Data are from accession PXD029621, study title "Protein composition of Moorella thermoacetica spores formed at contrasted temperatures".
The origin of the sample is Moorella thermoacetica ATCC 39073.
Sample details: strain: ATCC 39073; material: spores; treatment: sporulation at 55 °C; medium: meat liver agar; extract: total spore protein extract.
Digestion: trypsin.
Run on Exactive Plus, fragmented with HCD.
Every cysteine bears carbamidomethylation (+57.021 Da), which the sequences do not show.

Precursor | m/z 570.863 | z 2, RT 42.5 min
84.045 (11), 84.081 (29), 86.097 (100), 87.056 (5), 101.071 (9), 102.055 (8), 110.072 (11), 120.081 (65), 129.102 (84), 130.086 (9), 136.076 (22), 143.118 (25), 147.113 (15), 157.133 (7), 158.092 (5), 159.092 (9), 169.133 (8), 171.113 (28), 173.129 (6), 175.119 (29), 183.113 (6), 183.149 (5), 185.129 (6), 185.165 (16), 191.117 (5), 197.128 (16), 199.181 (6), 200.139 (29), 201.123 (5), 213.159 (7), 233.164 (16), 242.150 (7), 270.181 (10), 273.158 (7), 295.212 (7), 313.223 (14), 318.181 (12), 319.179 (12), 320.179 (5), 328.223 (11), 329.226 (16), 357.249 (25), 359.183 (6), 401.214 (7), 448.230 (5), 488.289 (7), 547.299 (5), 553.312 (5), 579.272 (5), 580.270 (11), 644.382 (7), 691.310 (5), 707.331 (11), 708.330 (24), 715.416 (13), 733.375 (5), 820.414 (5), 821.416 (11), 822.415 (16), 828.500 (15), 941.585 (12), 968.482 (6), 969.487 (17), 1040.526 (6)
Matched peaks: y1 at 147.113, y3 at 357.249, y4 at 488.289, y6 at 644.382, y7 at 715.416, y8 at 828.500, y9 at 941.585, b2 at 200.139, b3 at 313.223, y1-H2O at 129.102, y1-NH3 at 130.086, b2-NH3 at 183.113, b3-H2O at 295.212, int. IAG at 242.150, Imm-K-NH3 at 84.081, Imm-L/I at 86.097
Likeliest peptide: AKIIAGVMPLK [0.99]
Monoisotopic mass: 1139.7100 Da | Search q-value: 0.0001 | Order not shown by the fragments: A1-K2, G6-V7, P9-L10